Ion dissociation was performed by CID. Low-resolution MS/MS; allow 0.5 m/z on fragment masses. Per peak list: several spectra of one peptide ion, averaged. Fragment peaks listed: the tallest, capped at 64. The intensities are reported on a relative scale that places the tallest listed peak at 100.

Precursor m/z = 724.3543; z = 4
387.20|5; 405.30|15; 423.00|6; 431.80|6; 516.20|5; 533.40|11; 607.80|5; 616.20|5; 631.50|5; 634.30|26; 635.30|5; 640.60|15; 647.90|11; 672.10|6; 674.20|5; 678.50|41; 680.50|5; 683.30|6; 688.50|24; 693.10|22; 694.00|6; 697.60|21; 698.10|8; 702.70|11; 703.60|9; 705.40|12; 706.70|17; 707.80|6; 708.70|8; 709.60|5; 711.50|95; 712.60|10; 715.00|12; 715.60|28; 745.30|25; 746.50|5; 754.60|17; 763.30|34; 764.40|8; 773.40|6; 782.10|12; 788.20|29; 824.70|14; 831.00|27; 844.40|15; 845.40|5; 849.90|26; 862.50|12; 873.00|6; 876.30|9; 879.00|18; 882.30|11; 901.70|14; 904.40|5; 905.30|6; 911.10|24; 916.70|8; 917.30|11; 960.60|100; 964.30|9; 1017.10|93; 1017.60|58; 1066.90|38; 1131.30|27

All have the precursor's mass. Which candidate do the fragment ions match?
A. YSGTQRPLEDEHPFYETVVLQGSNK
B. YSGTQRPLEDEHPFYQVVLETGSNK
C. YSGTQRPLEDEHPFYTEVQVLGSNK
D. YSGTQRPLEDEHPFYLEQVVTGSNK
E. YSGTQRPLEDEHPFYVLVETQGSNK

E
b and y ions that find a matching peak: 16 for A, 13 for B, 14 for C, 13 for D and 25 for E.

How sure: near certain
Matched peaks: {"960.60": "b(16) 2+", "711.50": "b(18) 3+", "1017.10": "b(17) 2+", "678.50": "b(17) 3+", "1066.90": "b(18) 2+", "763.30": "y(7)", "788.20": "b(20) 3+", "1131.30": "b(19) 2+", "831.00": "b(21) 3+", "849.90": "b(22) 3+", "634.30": "y(6)", "745.30": "y(7)-H2O", "693.10": "y(12) 2+ or b(6)", "879.00": "b(23) 3+", "754.60": "b(19) 3+", "844.40": "y(8)-H2O", "405.30": "y(4)", "862.50": "y(8)", "882.30": "y(23) 3+", "533.40": "y(5)", "764.40": "y(7) isotope", "431.80": "y(8) 2+", "773.40": "b(7)-NH3", "516.20": "y(5)-NH3", "387.20": "y(4)-H2O", "635.30": "y(6) isotope"}